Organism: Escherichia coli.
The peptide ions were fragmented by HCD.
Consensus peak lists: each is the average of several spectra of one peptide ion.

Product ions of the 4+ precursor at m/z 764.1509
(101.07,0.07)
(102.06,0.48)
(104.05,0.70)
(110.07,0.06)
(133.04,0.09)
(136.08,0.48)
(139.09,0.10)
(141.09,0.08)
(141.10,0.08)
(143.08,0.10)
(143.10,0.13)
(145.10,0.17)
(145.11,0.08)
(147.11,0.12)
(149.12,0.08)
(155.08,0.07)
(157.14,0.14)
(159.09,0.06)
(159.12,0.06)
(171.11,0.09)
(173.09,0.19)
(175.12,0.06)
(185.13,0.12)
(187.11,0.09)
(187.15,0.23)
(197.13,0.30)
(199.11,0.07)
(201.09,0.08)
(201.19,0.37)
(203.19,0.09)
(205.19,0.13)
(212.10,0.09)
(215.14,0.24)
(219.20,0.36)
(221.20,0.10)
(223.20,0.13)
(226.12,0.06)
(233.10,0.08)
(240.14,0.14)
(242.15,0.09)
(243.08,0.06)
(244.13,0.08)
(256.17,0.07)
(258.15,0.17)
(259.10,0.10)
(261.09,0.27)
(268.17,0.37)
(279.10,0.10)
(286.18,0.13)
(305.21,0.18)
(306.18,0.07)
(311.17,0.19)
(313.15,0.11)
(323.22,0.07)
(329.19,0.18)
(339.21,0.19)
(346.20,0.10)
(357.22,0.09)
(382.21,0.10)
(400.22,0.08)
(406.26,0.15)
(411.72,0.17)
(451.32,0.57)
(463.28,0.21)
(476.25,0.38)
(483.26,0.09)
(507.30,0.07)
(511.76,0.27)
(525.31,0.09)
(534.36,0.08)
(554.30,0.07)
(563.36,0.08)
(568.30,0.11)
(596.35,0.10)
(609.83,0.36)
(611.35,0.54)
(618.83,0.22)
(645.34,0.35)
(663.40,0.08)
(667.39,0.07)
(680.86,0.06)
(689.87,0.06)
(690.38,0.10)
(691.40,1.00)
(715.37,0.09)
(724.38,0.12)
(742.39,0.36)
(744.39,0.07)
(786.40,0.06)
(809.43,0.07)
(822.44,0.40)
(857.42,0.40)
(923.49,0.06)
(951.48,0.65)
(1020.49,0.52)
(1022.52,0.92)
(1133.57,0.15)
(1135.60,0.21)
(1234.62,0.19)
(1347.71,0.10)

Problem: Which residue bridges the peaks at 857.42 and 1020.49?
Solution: The two peaks differ by 163.07; this matches tyrosine (Y), residue mass 163.06.

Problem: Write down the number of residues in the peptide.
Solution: Length: 23 residues.

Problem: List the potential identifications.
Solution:
1) [iTRAQ8plex]-TGVEMEALTAASVAALTIYDMC[Carbamidomethyl]K[iTRAQ8plex] (99%)

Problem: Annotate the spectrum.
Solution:
* 691.40 = b4
* 1022.52 = b7
* 104.05 = imm(M)
* 951.48 = b6
* 451.32 = y1
* 611.35 = y2
* 1020.49 = y5
* 136.08 = imm(Y)
* 102.06 = imm(E)
* 822.44 = b5
* 857.42 = y4
* 268.17 = internal-ALT-H2O
* 742.39 = y3
* 197.13 = internal-LT-H2O
* 261.09 = internal-EM
* 215.14 = internal-LT
* 187.15 = internal-LT-CO
* 463.28 = b2
* 1135.60 = b8
* 1234.62 = y7
* 173.09 = internal-TA
* 305.21 = cleaved tag
* 329.19 = internal-AASV
* 145.10 = internal-TA-CO
* 258.15 = internal-ASV
* 1133.57 = y6
* 406.26 = b1
* 240.14 = internal-ASV-H2O
* 157.14 = internal-AL-CO
* 286.18 = internal-ALT
* 724.38 = y3-H2O
* 185.13 = internal-AL
* 143.08 = internal-AA
* 279.10 = internal-YD
* 1347.71 = y8
* 133.04 = imm(C(cam))
* 357.22 = internal-ALTA
* 187.11 = internal-SV
* 171.11 = internal-VA
* 242.15 = internal-VAA
* 663.40 = a4
* 201.09 = internal-EA
* 233.10 = internal-EM-CO
* 244.13 = internal-TAA
* 534.36 = a3
* 256.17 = internal-AAL
* 155.08 = internal-TA-H2O
* 306.18 = y2++
* 159.12 = internal-SV-CO
* 226.12 = internal-TAA-H2O
* 923.49 = a6
* 786.40 = y11-NH3++
* 243.08 = internal-EM-H2O

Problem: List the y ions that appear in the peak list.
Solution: y1, y2, y3, y4, y5, y6, y7 and y8.

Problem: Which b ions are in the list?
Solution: b1, b2, b4, b5, b6, b7 and b8.